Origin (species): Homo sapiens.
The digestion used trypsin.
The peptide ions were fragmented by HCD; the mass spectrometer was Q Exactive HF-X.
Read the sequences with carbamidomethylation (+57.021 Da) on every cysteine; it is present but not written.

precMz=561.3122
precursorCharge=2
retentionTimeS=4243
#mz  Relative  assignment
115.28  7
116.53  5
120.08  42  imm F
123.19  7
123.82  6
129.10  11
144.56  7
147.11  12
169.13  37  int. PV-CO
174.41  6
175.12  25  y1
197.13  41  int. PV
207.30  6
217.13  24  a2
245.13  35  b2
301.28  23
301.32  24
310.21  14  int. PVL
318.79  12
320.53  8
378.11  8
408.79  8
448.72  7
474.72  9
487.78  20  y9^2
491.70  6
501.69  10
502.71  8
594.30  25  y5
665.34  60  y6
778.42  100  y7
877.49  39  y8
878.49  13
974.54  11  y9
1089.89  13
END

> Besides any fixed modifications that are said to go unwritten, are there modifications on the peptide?
No, there is none to report.

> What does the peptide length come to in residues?
A total of 10 residues.

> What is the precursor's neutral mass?
Evaluating 2 × (m/z − 1.00728) gives 1120.610 Da.

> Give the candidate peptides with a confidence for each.
FPVLAANSFR
Conf.: very high, 99%
Could also be: none in contention